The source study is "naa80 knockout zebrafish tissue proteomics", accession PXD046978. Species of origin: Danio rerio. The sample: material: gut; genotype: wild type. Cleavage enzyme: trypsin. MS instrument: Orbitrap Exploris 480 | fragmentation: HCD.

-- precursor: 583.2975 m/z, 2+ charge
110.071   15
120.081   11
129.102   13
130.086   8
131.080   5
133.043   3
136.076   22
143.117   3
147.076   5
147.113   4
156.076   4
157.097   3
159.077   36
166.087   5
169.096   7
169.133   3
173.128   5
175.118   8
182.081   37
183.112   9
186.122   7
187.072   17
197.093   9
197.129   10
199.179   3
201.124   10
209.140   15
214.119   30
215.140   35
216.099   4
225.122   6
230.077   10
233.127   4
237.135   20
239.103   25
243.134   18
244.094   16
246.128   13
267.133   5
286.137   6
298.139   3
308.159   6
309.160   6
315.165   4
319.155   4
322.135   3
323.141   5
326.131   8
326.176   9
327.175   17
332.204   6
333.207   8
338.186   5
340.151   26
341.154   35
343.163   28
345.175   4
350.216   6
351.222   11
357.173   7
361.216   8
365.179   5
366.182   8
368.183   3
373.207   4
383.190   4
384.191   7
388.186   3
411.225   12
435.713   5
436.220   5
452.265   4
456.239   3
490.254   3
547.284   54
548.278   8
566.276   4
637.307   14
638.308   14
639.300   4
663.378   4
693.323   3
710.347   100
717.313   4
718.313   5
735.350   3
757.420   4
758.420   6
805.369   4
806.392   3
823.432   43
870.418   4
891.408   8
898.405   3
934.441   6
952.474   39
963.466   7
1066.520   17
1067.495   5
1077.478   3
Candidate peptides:
- VNELYGESVR, high, 99%
Modifications: none
Chemical formula: C50H80N14O18
Bonds covered: 8 of 9
Species: Danio rerio
Order taken from the database: S8-V9
Identified fragments: 175.118 y1, 361.216 y3, 490.254 y4, 547.284 y5, 710.347 y6, 823.432 y7, 952.474 y8, 1066.520 y9, 214.119 b2, 343.163 b3, 456.239 b4, 805.369 b7, 693.323 y6-NH3, 806.392 y7-NH3, 197.093 b2-NH3, 326.131 b3-NH3, 186.122 a2, 315.165 a3, 136.076 immonium Y